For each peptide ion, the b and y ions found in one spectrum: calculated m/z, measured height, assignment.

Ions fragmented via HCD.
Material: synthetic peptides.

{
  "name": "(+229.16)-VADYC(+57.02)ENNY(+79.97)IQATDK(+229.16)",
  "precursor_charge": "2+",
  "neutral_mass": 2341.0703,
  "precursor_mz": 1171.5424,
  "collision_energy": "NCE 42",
  "productMz": [329.239,376.276,400.276,491.303,515.303,592.350,663.387,678.366,791.446,838.397,904.530,967.439,1195.525],
  "rel_int": [40,80,25,14,100,16,18,17,12,14,6,11,15],
  "annotation": ["b1","y1","b2","y2","b3","y3","y4","b4","y5","b5","y6","b6","b8"]
}

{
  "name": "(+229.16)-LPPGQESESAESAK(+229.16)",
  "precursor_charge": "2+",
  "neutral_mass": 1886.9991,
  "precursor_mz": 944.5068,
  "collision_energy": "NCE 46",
  "productMz": [343.254,376.276,440.307,447.313,534.345,663.387,734.425,773.383,821.457,851.482,950.499,1037.531,1166.574,1351.654,1448.707],
  "rel_int": [100,78,12,40,77,29,26,5,37,3,11,16,7,4,3],
  "annotation": ["b1","y1","b2","y2","y3","y4","y5","y13^2","y6","b6","y7","y8","y9","y11","y12"]
}

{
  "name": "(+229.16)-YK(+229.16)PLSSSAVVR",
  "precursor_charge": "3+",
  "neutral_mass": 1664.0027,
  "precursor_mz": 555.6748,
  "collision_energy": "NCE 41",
  "productMz": [175.119,274.187,373.256,375.749,393.234,424.276,444.293,458.267,480.818,524.334,531.325,567.850,611.366,618.357,636.896,646.884,696.419,705.389,745.953,750.491,818.473,915.526,1221.724,1292.761],
  "rel_int": [100,8,4,37,34,5,6,1,17,18,9,31,84,15,25,59,12,29,8,6,11,77,2,3],
  "annotation": ["y1","y2","y3","b2^2","b1","b3^2","y4","y9^2","b4^2","b5^2","y5","b6^2","b7^2","y6","y10^2","b8^2","b9^2","y7","b10^2","b2","y8","y9","b7","b8"]
}

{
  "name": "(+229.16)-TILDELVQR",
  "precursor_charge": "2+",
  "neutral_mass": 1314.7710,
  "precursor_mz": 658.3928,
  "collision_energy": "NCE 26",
  "productMz": [175.119,303.178,331.218,444.302,515.330,557.386,644.373,672.413,759.400,801.456,872.484,914.540,985.568,1013.608,1141.667],
  "rel_int": [27,5,18,17,30,12,100,96,13,30,17,20,21,24,16],
  "annotation": ["y1","y2","b1","b2","y4","b3","y5","b4","y6","b5","y7","b6","y8","b7","b8"]
}

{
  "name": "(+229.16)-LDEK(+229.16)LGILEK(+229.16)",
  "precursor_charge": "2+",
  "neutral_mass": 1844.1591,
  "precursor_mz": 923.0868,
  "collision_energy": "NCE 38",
  "productMz": [343.254,376.276,458.281,505.318,557.847,587.324,614.389,618.402,629.929,670.931,694.450,731.486,735.453,751.963,788.508,901.592,944.582,1057.666,1114.687,1227.771,1340.855,1387.892,1469.898,1502.919],
  "rel_int": [36,100,64,41,10,24,10,45,16,8,74,9,16,19,56,33,44,28,31,26,17,10,19,12],
  "annotation": ["b1","y1","b2","y2","b6^2","b3","b7^2","y3","y7^2","b8^2","y8^2","y4","b9^2","y9^2","y5","y6","b4","b5","b6","b7","b8","y8","b9","y9"]
}

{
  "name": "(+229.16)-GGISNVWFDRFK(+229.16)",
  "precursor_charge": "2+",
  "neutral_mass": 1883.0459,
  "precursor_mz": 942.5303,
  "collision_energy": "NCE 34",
  "productMz": [287.192,344.213,376.276,457.297,523.344,544.329,658.372,679.445,681.362,757.441,794.472,943.520,1127.620,1205.615],
  "rel_int": [2,4,7,5,3,2,6,15,2,5,1,100,2,4],
  "annotation": ["b1","b2","y1","b3","y2","b4","b5","y3","b10^2","b6","y4","b7","y6","b9"]
}

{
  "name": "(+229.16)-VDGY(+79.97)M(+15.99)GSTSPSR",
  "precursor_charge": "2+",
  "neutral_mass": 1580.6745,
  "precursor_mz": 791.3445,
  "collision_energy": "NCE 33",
  "productMz": [175.119,262.151,329.239,359.204,444.266,446.236,501.287,547.283,634.315,691.337,744.317,1035.406,1138.423,1253.450],
  "rel_int": [28,4,47,45,100,25,6,10,10,11,20,6,30,12],
  "annotation": ["y1","y2","b1","y3","b2","y4","b3","y5","y6","y7","b4","b7","y10","y11"]
}

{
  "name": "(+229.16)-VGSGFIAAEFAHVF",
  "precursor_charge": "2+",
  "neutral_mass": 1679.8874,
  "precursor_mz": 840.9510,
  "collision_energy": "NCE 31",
  "productMz": [329.239,402.214,473.251,677.382,708.877,758.411,790.466,861.503,932.540,1061.583,1208.651,1279.688],
  "rel_int": [7,30,7,13,100,49,14,17,13,39,23,62],
  "annotation": ["b1","y3","y4","b5","b12^2","b13^2","b6","b7","b8","b9","b10","b11"]
}

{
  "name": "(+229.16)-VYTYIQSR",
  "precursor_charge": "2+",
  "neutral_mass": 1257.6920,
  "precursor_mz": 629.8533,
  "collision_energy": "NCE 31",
  "productMz": [175.119,262.151,329.239,390.210,492.302,503.294,593.350,666.357,756.413,767.405,869.497,930.468,997.556,1084.588],
  "rel_int": [25,6,42,6,15,6,31,11,80,25,56,100,26,22],
  "annotation": ["y1","y2","b1","y3","b2","y4","b3","y5","b4","y6","b5","y7","b6","b7"]
}

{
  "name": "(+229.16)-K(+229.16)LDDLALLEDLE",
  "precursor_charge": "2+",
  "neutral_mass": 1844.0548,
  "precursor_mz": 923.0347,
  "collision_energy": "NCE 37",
  "productMz": [148.060,261.145,557.847,587.428,614.389,670.931,700.512,735.453,792.966,815.539,930.566,1043.650,1114.687,1227.771,1340.855],
  "rel_int": [4,4,100,4,66,14,1,8,26,4,10,5,12,6,1],
  "annotation": ["y1","y2","b6^2","b1","b7^2","b8^2","b2","b9^2","b10^2","b3","b4","b5","b6","b7","b8"]
}

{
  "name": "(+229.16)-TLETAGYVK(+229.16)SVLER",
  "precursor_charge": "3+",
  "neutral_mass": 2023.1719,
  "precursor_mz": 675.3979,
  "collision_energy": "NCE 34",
  "productMz": [175.119,304.162,331.218,417.246,444.302,480.806,516.314,530.340,573.345,603.346,611.871,640.382,711.424,726.425,745.429,754.940,790.946,802.451,804.474,847.488,861.016,925.537,960.604,965.514,1064.583,1279.757],
  "rel_int": [100,5,25,5,10,6,3,8,23,7,6,14,19,21,8,14,12,13,18,18,13,39,3,5,1,1],
  "annotation": ["y1","y2","b1","y3","b2","y6^2","y4","y7^2","b3","y5","y8^2","y9^2","b9^2","y11^2","b5","b10^2","y12^2","b6","b11^2","y13^2","b12^2","b13^2","y6","b7","b8","y9"]
}

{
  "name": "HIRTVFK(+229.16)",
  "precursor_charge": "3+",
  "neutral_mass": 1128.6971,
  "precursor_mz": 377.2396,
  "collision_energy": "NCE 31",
  "productMz": [204.129,251.150,254.653,262.176,304.187,376.276,377.722,407.251,440.284,496.826,508.299,523.344,607.367,622.413,723.460,754.436],
  "rel_int": [9,8,14,3,7,47,57,3,26,100,7,43,6,10,7,3],
  "annotation": ["b3^2","b2","b4^2","y2^2","b5^2","y1","b6^2","b3","y5^2","y6^2","b4","y2","b5","y3","y4","b6"]
}

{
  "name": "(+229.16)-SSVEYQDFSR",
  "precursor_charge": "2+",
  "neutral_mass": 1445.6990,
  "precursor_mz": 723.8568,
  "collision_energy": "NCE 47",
  "productMz": [175.119,262.151,317.202,404.234,409.219,503.303,524.246,632.345,652.305,795.409,815.368,923.467,944.411,1038.494,1043.479,1130.511],
  "rel_int": [95,20,41,67,83,47,9,100,3,12,12,2,3,7,2,2],
  "annotation": ["y1","y2","b1","b2","y3","b3","y4","b4","y5","b5","y6","b6","y7","b7","y8","y9"]
}